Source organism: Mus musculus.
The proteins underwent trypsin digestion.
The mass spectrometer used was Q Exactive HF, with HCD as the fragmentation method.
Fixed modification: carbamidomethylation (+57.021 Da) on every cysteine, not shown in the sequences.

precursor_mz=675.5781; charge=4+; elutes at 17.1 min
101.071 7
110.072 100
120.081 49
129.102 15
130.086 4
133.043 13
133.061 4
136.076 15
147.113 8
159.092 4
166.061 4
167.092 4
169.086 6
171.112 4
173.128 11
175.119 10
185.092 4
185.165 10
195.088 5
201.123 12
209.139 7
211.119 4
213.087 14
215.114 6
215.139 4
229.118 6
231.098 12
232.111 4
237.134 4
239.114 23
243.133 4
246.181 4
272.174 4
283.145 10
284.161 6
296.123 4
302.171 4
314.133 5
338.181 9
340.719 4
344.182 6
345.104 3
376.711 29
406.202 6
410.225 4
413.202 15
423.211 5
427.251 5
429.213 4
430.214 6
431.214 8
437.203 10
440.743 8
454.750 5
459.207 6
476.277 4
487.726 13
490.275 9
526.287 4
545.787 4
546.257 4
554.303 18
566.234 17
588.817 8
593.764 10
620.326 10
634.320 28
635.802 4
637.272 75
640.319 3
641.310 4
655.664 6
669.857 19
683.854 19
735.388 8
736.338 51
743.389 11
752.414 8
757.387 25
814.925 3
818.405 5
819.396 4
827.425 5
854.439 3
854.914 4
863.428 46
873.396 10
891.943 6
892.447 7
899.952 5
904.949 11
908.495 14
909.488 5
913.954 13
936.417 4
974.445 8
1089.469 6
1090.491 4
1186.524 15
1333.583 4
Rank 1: none found
Precursor neutral mass: 2698.283 Da